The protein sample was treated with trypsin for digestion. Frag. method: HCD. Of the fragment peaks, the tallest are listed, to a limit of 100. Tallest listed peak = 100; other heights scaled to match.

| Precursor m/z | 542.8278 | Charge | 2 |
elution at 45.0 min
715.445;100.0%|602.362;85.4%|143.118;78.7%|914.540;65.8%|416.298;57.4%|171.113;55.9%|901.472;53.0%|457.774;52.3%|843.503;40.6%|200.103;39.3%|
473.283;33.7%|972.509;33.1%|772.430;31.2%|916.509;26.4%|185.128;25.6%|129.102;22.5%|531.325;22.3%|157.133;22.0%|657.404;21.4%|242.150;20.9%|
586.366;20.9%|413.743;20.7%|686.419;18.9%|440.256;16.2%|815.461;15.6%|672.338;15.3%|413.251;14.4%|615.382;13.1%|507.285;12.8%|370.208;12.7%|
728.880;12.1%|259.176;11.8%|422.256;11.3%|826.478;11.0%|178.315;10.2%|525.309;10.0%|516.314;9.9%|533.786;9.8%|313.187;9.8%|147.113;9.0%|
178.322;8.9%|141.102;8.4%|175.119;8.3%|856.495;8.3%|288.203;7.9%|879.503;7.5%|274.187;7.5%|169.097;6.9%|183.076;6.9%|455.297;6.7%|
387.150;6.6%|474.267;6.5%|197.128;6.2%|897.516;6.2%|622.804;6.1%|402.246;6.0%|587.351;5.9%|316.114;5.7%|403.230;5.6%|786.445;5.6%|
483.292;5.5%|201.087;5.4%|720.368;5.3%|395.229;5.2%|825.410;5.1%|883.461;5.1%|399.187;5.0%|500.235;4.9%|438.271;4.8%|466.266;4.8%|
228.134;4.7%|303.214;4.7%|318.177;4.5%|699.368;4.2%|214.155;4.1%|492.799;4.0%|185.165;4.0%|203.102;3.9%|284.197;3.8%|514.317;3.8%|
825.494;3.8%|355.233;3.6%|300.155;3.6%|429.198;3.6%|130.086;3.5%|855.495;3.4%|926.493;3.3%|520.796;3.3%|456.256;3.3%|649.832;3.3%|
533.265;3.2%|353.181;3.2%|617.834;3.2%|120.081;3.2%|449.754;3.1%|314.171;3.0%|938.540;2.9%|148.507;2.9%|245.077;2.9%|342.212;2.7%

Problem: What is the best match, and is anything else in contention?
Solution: GIAQLADLRK
Conf.: almost certain, 99%

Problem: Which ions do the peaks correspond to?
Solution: y1-18 at 129.102; y1-17 at 130.086; a2 at 143.118; y1 at 147.113; internal-IA-28 at 157.133; b2 at 171.113; internal-IA at 185.128; internal-AQ at 200.103; a3 at 214.155; b3 at 242.150; internal-LAD at 300.155; y2 at 303.214; internal-IAQ at 313.187; a4 at 342.212; b4-17 at 353.181; b4 at 370.208; y7-18^2 at 413.251; y7-17^2 at 413.743; y3 at 416.298; y7^2 at 422.256; a5 at 455.297; internal-ADLR at 456.256; y8^2 at 457.774; b5-17 at 466.266; b5 at 483.292; y9^2 at 514.317; y4 at 531.325; y5 at 602.362; y6 at 715.445; y7-18 at 825.494; y7-17 at 826.478; y7 at 843.503; y8-17 at 897.516; y8 at 914.540; b9 at 938.540

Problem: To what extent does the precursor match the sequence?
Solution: From the calculated m/z, 542.8273, an error of +0.9 ppm follows.